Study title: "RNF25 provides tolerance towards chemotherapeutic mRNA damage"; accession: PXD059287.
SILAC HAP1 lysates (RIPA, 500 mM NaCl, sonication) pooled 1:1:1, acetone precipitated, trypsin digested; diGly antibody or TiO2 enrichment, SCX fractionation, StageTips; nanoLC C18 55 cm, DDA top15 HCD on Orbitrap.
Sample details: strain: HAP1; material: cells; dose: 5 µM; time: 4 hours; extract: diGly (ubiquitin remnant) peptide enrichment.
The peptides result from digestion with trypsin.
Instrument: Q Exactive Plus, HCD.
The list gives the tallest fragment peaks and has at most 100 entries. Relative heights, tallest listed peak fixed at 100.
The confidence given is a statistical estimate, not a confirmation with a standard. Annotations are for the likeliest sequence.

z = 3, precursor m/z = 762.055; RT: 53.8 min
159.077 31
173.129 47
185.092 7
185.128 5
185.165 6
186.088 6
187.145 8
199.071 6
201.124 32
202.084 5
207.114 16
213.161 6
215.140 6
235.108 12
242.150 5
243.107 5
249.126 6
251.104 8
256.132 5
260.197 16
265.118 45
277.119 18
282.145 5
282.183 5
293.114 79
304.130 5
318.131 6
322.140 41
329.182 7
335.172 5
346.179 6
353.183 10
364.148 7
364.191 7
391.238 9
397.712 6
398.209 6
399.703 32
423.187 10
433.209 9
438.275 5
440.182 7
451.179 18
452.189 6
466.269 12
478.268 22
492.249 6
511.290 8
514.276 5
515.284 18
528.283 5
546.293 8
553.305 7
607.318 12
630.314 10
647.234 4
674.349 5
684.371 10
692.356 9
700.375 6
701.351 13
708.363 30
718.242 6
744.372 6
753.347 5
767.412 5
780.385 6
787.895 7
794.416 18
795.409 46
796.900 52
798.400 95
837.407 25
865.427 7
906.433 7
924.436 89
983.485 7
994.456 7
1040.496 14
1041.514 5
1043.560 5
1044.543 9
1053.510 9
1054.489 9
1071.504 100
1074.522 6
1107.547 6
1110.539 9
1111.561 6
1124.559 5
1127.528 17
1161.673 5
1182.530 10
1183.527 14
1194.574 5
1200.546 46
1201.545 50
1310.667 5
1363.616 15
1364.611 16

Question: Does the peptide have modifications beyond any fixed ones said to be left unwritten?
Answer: Yes. What should be reported: a heavy SILAC label on R22.

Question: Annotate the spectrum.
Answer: 185.128 -> y1 +R[Label:13C(6)15N(4)], 515.284 -> y4 +TQT, 630.314 -> y5 +D, 701.351 -> y6 +A, 798.400 -> y7 +P, 399.703 -> y7²⁺, 983.485 -> y9 +GQ, 492.249 -> y9²⁺, 1040.496 -> y10 +G, 1127.528 -> y11 +S, 796.900 -> y16²⁺, 201.124 -> b2 +TV, 364.191 -> b3 +Y, 692.356 -> b6 +SLQ, 1044.543 -> b10, 780.385 -> y7-H2O, 787.895 -> y16-H2O²⁺, 346.179 -> b3-H2O, 433.209 -> b4-H2O, 546.293 -> b5-H2O, 674.349 -> b6-H2O, 173.129 -> a2, 202.084 -> internal SGG, 243.107 -> internal GGQ, 256.132 -> internal PSA, 282.145 -> internal PPS, 329.182 -> internal SLQ, 353.183 -> internal PPSA, 466.269 -> internal PPSAL

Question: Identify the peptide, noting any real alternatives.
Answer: TVYSLQPPSALSGGQPADTQTR[Label:13C(6)15N(4)] - confident, 99%

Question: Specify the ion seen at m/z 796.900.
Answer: Identity of m/z 796.900: y16²⁺ - the last 16 residues (PPSALSGGQPADTQTR), charge 2+.

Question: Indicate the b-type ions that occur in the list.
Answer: b2, b3, b6 and b10.